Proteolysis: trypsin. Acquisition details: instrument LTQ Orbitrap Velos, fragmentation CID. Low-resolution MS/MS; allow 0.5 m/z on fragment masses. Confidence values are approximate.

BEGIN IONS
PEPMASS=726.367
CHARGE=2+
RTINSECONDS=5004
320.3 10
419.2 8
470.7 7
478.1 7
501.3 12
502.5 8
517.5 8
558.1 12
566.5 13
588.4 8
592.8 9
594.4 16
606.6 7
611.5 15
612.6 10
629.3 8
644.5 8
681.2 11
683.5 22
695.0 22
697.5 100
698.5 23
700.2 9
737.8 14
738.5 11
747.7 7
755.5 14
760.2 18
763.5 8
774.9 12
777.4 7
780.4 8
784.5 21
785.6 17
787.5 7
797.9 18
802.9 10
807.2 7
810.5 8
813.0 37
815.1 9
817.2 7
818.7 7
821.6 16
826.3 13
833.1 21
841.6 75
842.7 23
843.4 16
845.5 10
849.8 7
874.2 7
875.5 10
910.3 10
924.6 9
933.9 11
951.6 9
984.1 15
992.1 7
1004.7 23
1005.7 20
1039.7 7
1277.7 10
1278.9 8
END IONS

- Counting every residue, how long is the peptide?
  Number of residues: 14.

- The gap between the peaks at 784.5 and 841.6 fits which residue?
  Delta = 57.1; match: glycine (G) (residue mass 57.0).

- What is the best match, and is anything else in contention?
  #1 GFDQYGSPVGGLVR	99%

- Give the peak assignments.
  y7 697.5, y9 841.6, y9+i 842.7, y10 1004.7, y7+i 698.5, y8 784.5, b5-NH3 594.4, b5 611.5, b7 755.5, y5 501.3, b7-NH3 738.5, b13 1277.7, b3 320.3, b9 951.6

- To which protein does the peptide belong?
  Succinylglutamate desuccinylase/aspartoacylase family protein (JK351_07205, A0A8T5CKY7), residues 243 to 256 (shared; other genes: 1).

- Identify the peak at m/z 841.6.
  The peak at m/z 841.6 belongs to y9, i.e. the last 9 residues (GSPVGGLVR), charge 1+.

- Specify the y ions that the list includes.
  y5, y7, y8, y9 and y10.

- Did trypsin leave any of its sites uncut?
  None present.